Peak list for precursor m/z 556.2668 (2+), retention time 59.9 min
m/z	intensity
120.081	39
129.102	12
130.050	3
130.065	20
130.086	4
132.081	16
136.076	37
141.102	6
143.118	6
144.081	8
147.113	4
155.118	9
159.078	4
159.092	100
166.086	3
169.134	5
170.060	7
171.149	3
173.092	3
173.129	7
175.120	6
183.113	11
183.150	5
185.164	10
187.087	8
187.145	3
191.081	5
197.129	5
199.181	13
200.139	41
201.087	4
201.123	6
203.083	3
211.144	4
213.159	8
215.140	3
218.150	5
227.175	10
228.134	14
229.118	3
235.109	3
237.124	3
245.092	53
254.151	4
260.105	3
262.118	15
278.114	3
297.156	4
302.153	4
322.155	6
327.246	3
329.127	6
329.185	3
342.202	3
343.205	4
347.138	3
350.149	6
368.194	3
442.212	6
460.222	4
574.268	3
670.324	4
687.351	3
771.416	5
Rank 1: NISAMGLYWG
Confidence: 0.60
Neutral mass: 1110.519 Da
Peak assignments: 136.076 -> immonium Y | 159.092 -> immonium W | 200.139 -> a2 | 228.134 -> b2 | 260.105 -> int(AMG) | 262.118 -> y2 | 297.156 -> b3-H2O | 302.153 -> int(MGL) | 347.138 -> int(SAMG) | 368.194 -> b4-H2O | 574.268 -> b6 | 670.324 -> b7-NH3 | 687.351 -> b7

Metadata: The biological material was derived from Mus musculus. Conditions of this sample: material: kidney mitochondrial membranes; genotype: wild type; health: healthy; time: age 4-5 weeks. The proteins had been digested by trypsin. How were the spectra acquired? On Q Exactive HF, using HCD.